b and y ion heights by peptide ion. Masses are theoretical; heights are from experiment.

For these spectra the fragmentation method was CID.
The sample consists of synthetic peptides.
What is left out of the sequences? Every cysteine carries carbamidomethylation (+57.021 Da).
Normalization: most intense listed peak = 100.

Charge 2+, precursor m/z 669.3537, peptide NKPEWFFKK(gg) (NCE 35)
243.145/11.00 (b2)
261.156/9.00 (y1)
328.164/1.00 (b5²⁺)
389.251/8.00 (y2)
435.237/2.00 (y5²⁺)
469.241/4.00 (b4)
499.758/2.00 (y6²⁺)
536.319/14.00 (y3)
539.279/2.00 (b8²⁺)
548.285/18.99 (y7²⁺)
612.332/28.00 (y8²⁺)
655.320/11.00 (b5)
683.388/8.00 (y4)
802.388/4.00 (b6)
869.467/10.00 (y5)
949.457/7.00 (b7)
998.509/2.00 (y6)
1077.552/14.00 (b8)
1095.562/100.00 (y7)

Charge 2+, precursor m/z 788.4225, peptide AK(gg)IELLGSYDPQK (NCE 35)
275.171/3.00 (y2)
314.182/20.00 (b2)
372.224/91.99 (y3)
391.742/2.00 (b6²⁺)
397.688/1.00 (y7²⁺)
427.266/41.99 (b3)
454.230/2.00 (y8²⁺)
487.251/20.00 (y4)
510.772/3.00 (y9²⁺)
545.301/2.00 (b9²⁺)
556.309/15.00 (b4)
575.293/1.00 (y10²⁺)
602.814/6.00 (b10²⁺)
631.835/13.00 (y11²⁺)
650.314/17.00 (y5)
651.340/17.00 (b11²⁺)
669.393/46.00 (b5)
715.370/8.00 (b12²⁺)
737.346/34.01 (y6)
752.904/17.00 (y12²⁺)
782.477/7.00 (b6)
794.368/41.99 (y7)
839.499/22.00 (b7)
907.452/77.00 (y8)
926.531/14.00 (b8)
1020.536/43.99 (y9)
1089.594/25.00 (b9)
1149.579/83.98 (y10)
1204.621/100.00 (b10)
1262.663/87.99 (y11)
1301.674/3.00 (b11)
1429.732/11.00 (b12)

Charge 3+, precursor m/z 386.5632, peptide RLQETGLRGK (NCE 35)
147.113/3.00 (y1)
199.629/1.00 (b3²⁺)
264.150/1.00 (b4²⁺)
265.674/4.00 (y5²⁺)
270.192/4.00 (b2)
314.674/2.00 (b5²⁺)
316.198/18.99 (y6²⁺)
343.185/4.00 (b6²⁺)
360.235/5.00 (y3)
380.719/100.00 (y7²⁺)
398.251/7.00 (b3)
399.727/3.00 (b7²⁺)
444.749/1.00 (y8²⁺)
473.319/4.00 (y4)
477.778/2.00 (b8²⁺)
501.291/2.00 (y9²⁺)
506.288/8.00 (b9²⁺)
527.294/14.00 (b4)
530.341/15.00 (y5)
631.389/3.00 (y6)